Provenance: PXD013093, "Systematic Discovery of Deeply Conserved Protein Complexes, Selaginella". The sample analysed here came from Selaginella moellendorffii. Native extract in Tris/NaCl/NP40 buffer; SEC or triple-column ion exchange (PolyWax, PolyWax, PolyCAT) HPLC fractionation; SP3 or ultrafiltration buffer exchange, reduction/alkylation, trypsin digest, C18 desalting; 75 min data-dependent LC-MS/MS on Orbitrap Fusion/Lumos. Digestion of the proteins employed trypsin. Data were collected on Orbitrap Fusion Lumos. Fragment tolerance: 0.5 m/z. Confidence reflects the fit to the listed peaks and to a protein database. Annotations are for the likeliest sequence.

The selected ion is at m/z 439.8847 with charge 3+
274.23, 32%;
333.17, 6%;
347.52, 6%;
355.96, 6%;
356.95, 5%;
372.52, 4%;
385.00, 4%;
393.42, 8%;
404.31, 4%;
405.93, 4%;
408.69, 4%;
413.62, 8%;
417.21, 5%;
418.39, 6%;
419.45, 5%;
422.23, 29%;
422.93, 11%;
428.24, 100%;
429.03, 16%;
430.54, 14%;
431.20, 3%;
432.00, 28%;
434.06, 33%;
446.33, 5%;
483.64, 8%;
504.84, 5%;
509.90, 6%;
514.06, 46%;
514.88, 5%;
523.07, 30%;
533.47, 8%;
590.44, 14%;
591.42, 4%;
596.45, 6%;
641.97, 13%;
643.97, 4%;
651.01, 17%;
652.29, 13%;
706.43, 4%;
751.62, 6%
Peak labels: 274.23 -> y2 +VR, 446.33 -> y4 +GD, 533.47 -> y5 +S, 590.44 -> y6 +G, 393.42 -> b7^2+, 523.07 -> b10^2+ +SGD, 596.45 -> b5-NH3, 514.06 -> b10-H2O^2+, 434.06 -> p-H2O^3+, 591.42 -> y6 iso1
Top hit: QKIDQDGSGDVR, probability 90%
PTMs: none; Molecular formula: C52H88N18O22; Calculated mass: 1316.6321 Da; Mass error: +0.2 ppm; Matched intensity: 35%; Bonds covered: 4 of 11; Order taken from the database: Q1-D6, G9-D10, V11-R12